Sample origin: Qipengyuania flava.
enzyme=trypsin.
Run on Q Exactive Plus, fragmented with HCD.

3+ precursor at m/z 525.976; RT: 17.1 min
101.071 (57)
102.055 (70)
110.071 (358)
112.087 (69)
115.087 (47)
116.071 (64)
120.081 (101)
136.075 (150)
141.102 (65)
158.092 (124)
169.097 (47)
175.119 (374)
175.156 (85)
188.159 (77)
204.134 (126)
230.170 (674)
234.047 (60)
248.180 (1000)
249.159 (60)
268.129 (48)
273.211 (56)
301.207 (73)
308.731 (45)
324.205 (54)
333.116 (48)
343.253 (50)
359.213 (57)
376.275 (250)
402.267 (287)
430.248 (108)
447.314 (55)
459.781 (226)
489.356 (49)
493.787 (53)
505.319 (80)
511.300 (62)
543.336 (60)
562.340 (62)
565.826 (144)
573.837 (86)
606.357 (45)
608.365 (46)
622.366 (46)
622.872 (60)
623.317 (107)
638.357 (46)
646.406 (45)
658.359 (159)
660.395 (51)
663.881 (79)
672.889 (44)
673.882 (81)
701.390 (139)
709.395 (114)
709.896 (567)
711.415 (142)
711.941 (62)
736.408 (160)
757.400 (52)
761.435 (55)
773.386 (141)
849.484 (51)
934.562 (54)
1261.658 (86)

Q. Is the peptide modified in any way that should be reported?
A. Yes. Reportable: a TMT 6/10/11-plex tag on the N-terminus and a TMT 6/10/11-plex tag on K6.

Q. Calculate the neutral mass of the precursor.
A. A neutral mass of 1574.906 Da follows from (m/z − 1.00728) × 3.

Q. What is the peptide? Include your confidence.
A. (tmt)-AEIDDK(tmt)LTGR (secure)

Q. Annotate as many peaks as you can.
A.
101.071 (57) [unassigned]
102.055 (70) [imm E]
110.071 (358) [unassigned]
112.087 (69) [imm R-NH3]
115.087 (47) [unassigned]
116.071 (64) [unassigned]
120.081 (101) [unassigned]
136.075 (150) [unassigned]
141.102 (65) [unassigned]
158.092 (124) [y1-NH3]
169.097 (47) [unassigned]
175.119 (374) [y1]
175.156 (85) [unassigned]
188.159 (77) [unassigned]
204.134 (126) [unassigned]
230.170 (674) [tag ion]
234.047 (60) [unassigned]
248.180 (1000) [unassigned]
249.159 (60) [unassigned]
268.129 (48) [unassigned]
273.211 (56) [a1]
301.207 (73) [b1]
308.731 (45) [unassigned]
324.205 (54) [unassigned]
333.116 (48) [unassigned]
343.253 (50) [unassigned]
359.213 (57) [unassigned]
376.275 (250) [unassigned]
402.267 (287) [y5(2+)]
430.248 (108) [b2]
447.314 (55) [unassigned]
459.781 (226) [y6(2+)]
489.356 (49) [unassigned]
493.787 (53) [unassigned]
505.319 (80) [unassigned]
511.300 (62) [unassigned]
543.336 (60) [b3]
562.340 (62) [unassigned]
565.826 (144) [b6(2+)]
573.837 (86) [y8(2+)]
606.357 (45) [unassigned]
608.365 (46) [unassigned]
622.366 (46) [b7(2+)]
622.872 (60) [b7(2+) M+1]
623.317 (107) [unassigned]
638.357 (46) [y9(2+)]
646.406 (45) [unassigned]
658.359 (159) [b4]
660.395 (51) [unassigned]
663.881 (79) [b8-H2O(2+)]
672.889 (44) [b8(2+)]
673.882 (81) [unassigned]
701.390 (139) [unassigned]
709.395 (114) [unassigned]
709.896 (567) [unassigned]
711.415 (142) [unassigned]
711.941 (62) [unassigned]
736.408 (160) [unassigned]
757.400 (52) [unassigned]
761.435 (55) [unassigned]
773.386 (141) [b5]
849.484 (51) [unassigned]
934.562 (54) [unassigned]
1261.658 (86) [unassigned]

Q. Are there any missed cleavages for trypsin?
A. Missed after K6; count 1.

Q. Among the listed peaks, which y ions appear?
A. y1, y5, y6, y8 and y9.